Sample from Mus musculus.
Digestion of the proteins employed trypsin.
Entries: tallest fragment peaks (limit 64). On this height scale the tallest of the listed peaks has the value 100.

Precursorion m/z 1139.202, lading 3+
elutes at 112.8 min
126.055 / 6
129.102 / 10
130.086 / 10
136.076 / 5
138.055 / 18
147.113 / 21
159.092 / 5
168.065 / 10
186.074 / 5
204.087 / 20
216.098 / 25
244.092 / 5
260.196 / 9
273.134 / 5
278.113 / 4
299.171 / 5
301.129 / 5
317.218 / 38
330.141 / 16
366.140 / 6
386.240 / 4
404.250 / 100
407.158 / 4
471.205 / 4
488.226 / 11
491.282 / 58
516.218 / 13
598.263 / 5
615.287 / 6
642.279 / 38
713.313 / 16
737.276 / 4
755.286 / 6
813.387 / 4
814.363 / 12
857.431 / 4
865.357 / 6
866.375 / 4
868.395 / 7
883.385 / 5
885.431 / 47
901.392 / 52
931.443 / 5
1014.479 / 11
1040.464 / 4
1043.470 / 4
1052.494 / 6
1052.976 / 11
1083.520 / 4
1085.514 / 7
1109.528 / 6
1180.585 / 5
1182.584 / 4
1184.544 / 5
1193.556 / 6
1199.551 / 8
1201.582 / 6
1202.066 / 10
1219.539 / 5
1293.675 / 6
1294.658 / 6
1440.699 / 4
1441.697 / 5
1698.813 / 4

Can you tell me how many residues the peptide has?
It has 30 residues.

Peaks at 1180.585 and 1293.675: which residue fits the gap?
A difference of 113.090 is observed; it matches leucine or isoleucine (L/I), residue mass 113.084.

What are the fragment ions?
147.113,y1
260.196,y2
317.218,y3
404.250,y4
491.282,y5
642.279,y6
713.313,y7
814.363,y8
901.392,y9
1014.479,y10
1085.514,y11
1199.551,y12
216.098,b2
330.141,b3
516.218,b4
615.287,b5
885.431,b7
1180.585,b10
1293.675,b11
1440.699,b12
129.102,y1-H2O
130.086,y1-NH3
386.240,y4-H2O
883.385,y9-H2O
598.263,b5-NH3
1043.470,b17-H2O^2+
488.226,a4
857.431,a7
244.092,internal NE
273.134,internal NW-CO
278.113,internal YN
299.171,internal INA
301.129,internal NW
407.158,internal YNE
136.076,Imm-Y
159.092,Imm-W
1441.697,b12 13C

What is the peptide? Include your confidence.
1) TNNWVNRPPTLM[+15.9949]EQYNEINAISTAC[+47.9847]SSGLK, probability 0.90